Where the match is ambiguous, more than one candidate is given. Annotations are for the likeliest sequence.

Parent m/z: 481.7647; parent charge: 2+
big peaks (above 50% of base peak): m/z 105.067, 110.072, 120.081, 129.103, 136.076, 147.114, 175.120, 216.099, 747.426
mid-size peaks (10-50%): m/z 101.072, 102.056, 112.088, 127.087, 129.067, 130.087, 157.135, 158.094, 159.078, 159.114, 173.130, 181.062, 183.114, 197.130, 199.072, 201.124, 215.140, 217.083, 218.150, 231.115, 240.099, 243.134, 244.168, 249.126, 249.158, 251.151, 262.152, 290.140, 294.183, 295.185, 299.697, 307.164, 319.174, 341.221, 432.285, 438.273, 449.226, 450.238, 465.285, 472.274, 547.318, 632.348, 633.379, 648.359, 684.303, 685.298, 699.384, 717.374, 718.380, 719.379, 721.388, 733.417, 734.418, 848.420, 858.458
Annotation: imm. Q 101.072; y1-H2O 129.103; y1-NH3 130.087; y1 147.114; b2-NH3 199.072; y2-NH3 201.124; b2 216.099; y2 218.150; y4 432.285; y5 547.318; y6 648.359; y7 747.426; y8-NH3 858.458
Peptide call: SQVTDTLAK
Match confidence: confident
Runners-up: none
Modifications: none
Formula: C40H71N11O16
Theoretical neutral mass: 961.5080 Da
Error: +7.1 ppm
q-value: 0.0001
Protein: Cytochrome b5 reductase 4 (CYB5R4, Q7L1T6)
Order not fixed by the main ion series: S1-Q2, T6-L7

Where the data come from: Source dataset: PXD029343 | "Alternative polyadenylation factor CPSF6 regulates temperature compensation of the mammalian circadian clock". Sample source (organism): Homo sapiens. Sample details: strain: U-2 OS; material: cells. Digestion enzyme: trypsin. Spectra were acquired by HCD fragmentation; the instrument was Q Exactive HF.